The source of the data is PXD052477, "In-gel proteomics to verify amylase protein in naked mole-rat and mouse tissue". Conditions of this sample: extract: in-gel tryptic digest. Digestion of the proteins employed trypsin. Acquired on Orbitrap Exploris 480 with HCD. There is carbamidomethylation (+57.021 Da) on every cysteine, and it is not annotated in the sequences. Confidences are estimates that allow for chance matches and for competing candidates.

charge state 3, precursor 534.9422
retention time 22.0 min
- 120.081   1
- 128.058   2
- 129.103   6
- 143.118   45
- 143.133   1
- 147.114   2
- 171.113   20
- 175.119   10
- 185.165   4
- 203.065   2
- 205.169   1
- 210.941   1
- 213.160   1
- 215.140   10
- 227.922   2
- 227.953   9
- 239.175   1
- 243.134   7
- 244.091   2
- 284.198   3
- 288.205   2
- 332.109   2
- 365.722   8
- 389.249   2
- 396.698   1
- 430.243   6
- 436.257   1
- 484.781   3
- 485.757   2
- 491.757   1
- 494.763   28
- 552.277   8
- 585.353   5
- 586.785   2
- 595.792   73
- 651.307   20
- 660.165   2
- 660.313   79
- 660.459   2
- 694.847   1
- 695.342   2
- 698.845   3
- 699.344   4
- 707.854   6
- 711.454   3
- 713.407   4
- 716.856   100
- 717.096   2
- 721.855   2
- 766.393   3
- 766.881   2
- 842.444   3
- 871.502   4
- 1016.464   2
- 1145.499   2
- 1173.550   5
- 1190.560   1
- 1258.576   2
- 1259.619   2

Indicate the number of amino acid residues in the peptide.
Length: 14 residues.

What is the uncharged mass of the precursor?
The expression (m/z − 1.00728) × 3 evaluates to 1601.805 Da.

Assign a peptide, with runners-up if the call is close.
{"AVIESDEEQGRTLR": "99%"}

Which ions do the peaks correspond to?
y12^2: 716.86
y11^2: 660.31
y10^2: 595.79
a2: 143.12
y8^2: 494.76
y11-H2O^2: 651.31
b2: 171.11
internal TL: 215.14
y1: 175.12
y6^2: 365.72
y9^2: 552.28
internal IE: 243.13
y7^2: 430.24
y12-H2O^2: 707.85
y5-NH3: 585.35
y10-NH3: 1173.55
internal VI-CO: 185.17
y6-NH3: 713.41
y7-NH3: 842.44
y13^2: 766.39
b3: 284.20
y10-H2O^2: 586.79
y3: 389.25
internal SD: 203.07
y8-H2O^2: 485.76
internal ESD: 332.11
y2: 288.21
internal VI: 213.16

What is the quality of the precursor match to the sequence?
The theoretical value, m/z 534.9409, yields a relative error of +2.4 ppm.

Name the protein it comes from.
Secernin-1 (Scrn1, Q9CZC8, Mus musculus), residues 356 to 369.